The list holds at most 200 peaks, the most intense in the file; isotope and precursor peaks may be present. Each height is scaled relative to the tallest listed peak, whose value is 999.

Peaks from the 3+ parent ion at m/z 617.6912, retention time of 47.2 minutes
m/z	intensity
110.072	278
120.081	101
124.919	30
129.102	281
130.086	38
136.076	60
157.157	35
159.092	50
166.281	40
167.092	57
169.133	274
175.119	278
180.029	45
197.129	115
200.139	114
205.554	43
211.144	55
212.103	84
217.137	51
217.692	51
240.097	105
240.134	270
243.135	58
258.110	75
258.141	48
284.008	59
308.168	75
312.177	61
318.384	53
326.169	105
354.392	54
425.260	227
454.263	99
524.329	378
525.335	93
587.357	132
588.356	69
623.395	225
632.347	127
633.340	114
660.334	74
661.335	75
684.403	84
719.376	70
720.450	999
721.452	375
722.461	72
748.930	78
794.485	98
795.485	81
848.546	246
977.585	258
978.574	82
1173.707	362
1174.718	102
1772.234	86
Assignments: 175.119 [y1 +R] | 312.177 [y2 +H] | 425.260 [y3 +L] | 524.329 [y4 +V] | 623.395 [y5 +V] | 720.450 [y6 +P] | 848.546 [y7 +K] | 977.585 [y8 +E] | 1173.707 [y10 +PV] | 587.357 [y10²⁺] | 684.403 [y12²⁺ +GH] | 258.110 [b2 +QE] | 240.097 [b2-H2O] | 661.335 [b6-NH3] | 169.133 [int(PV-CO)] | 197.129 [int(PV)] | 243.135 [int(EL)] | 308.168 [int(LGH)] | 326.169 [int(PVE)] | 454.263 [int(PVEK)] | 110.072 [imm H] | 525.335 [y4 iso1] | 721.452 [y6 iso1] | 722.461 [y6 iso2] | 1174.718 [y10 iso1]
Best candidate: QELLGHPVEKPVVLHR
Confidence in the match: high
Modified residues: none; Theoretical neutral mass: 1850.0527 Da; Mass error: -0.5 ppm; Cleavages seen: 11 of 15; From protein: Phagosome assembly factor 1 (PHAF1, Q9BSU1); Residues: 355-370; Residues whose order the peaks leave open: Q1-E2, G5-H6, P7-V8

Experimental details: The sample was prepared from Homo sapiens. For these spectra the fragmentation method was HCD.